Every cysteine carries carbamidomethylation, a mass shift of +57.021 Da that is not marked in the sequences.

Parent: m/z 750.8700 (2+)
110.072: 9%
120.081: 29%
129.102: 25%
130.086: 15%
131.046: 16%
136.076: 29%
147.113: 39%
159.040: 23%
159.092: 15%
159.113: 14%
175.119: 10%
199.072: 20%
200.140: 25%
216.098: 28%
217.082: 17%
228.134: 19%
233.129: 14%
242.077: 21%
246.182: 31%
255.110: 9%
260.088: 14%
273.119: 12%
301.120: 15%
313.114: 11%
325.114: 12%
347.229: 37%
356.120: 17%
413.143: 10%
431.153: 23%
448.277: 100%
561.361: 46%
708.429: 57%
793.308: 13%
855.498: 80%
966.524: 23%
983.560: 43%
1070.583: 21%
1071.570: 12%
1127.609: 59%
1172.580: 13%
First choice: [+43.0058]-DTNGSQFFITTVK [0.85] or other [0.15]
Mods: carbamylation on the N-terminus | Calculated monoisotopic mass: 1499.7256 Da | Precursor error: -0.1 ppm | Explained intensity: 77% | Backbone bonds with an ion: 12 of 12 | Observed mass: 1499.725 Da | Stretches of unproven order: none
Ions assigned:
- Imm-F, 120.081
- y1-H2O, 129.102
- y1-NH3, 130.086
- a1, 131.046
- y1, 147.113
- b1, 159.040
- int. TN, 216.098
- b2-H2O, 242.077
- y2, 246.182
- int. TNG-H2O, 255.110
- b2, 260.088
- int. TNG, 273.119
- y3, 347.229
- b3-H2O, 356.120
- b4-H2O, 413.143
- b4, 431.153
- y4, 448.277
- y5, 561.361
- y6, 708.429
- b7, 793.308
- y7, 855.498
- y8-NH3, 966.524
- y8, 983.560
- y9, 1070.583
- y10, 1127.609

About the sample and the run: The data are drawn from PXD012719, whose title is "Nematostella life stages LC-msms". Species sampled: Nematostella vectensis. Cleaved with trypsin. Recorded on Q Exactive. The software merged each recognised isotope cluster into one peak at charge 1.